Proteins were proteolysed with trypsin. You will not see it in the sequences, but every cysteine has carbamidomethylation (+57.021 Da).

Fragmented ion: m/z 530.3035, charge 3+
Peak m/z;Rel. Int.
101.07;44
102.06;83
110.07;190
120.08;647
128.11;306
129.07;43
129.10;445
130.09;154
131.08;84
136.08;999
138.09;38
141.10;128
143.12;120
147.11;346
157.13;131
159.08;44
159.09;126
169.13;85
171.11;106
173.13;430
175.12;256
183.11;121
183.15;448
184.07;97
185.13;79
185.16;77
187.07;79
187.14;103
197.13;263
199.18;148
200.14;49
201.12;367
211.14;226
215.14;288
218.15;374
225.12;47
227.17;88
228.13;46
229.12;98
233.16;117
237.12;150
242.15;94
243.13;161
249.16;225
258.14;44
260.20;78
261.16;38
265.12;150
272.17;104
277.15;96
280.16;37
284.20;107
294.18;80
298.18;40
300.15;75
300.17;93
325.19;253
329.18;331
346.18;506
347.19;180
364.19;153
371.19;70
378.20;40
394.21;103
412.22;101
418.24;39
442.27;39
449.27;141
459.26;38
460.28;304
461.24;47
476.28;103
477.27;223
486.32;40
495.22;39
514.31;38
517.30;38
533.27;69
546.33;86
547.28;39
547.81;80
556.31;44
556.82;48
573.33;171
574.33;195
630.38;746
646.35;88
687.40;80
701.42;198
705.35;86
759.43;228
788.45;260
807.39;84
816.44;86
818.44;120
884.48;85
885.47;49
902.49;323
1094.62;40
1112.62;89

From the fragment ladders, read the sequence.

Taking the precursor at m/z 530.3035 with its charge of 3+, we get a neutral mass of 1587.889 Da.

y series from the C-terminal end, starting value H2O + H+ (19.018):
y1 147.11: +128.09 = K
y2 218.15: +71.04 = A
y3 347.19: +129.04 = E
y4 460.28: +113.09 = L/I
y6 630.38: +170.10 = a gap, perhaps A + V, or G + L/I
y7 701.42: +71.04 = A
y8 788.45: +87.03 = S
y9 902.49: +114.04 = N
y11 1112.62: +210.13 = a gap, perhaps L/I + P
Last y ion to whole peptide (MH+): 476.28 = residues not identified by this step

b series from the N-terminal end, starting value H+ (1.007):
b2 201.12: +200.11 = a gap, perhaps L/I + S, or T + V
b3 364.19: +163.07 = Y
b4 477.27: +113.08 = L/I
b5 574.33: +97.06 = P
b6 687.40: +113.07 = L/I

Putting the steps together: [200.11 Da]YLPLNSA[170.10 Da]LEAK. This is not a full sequence. Any L could be I.

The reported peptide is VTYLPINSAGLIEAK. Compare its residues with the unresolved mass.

The gap of 200.11 is VT, calculated 200.116.
The gap of 170.10 is GL, calculated 170.106.
Peptide mass: 1587.887 Da (calculated).

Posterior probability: 99%
Peak annotations: 101.07 [internal AG-CO], 102.06 [imm. E], 129.07 [internal AG], 129.10 [y1-H2O], 130.09 [y1-NH3], 131.08 [internal SA-CO], 136.08 [imm. Y], 143.12 [internal GL-CO], 147.11 [y1], 159.08 [internal SA], 171.11 [internal GL], 173.13 [a2], 183.11 [b2-H2O], 183.15 [internal LP-CO], 199.18 [internal LI-CO], 200.14 [y2-H2O], 201.12 [b2], 211.14 [internal LP], 215.14 [internal IE-CO], 218.15 [y2], 225.12 [internal IE-H2O], 227.17 [internal LI], 228.13 [internal IN], 237.12 [internal TY-CO], 242.15 [internal AGL], 243.13 [internal IE], 249.16 [internal YL-CO], 265.12 [internal TY], 277.15 [internal YL], 284.20 [internal GLI], 325.19 [internal PIN], 329.18 [y3-H2O], 346.18 [b3-H2O], 347.19 [y3], 364.19 [b3], 378.20 [internal TYL], 412.22 [internal PINS], 442.27 [y4-H2O], 449.27 [a4], 459.26 [b4-H2O], 460.28 [y4], 477.27 [b4], 546.33 [a5], 547.81 [y11-H2O^2+], 556.31 [b5-H2O], 556.82 [y11^2+], 574.33 [b5], 630.38 [y6], 687.40 [b6], 701.42 [y7], 788.45 [y8], 884.48 [y9-H2O], 885.47 [y9-NH3], 902.49 [y9], 1094.62 [y11-H2O], 1112.62 [y11]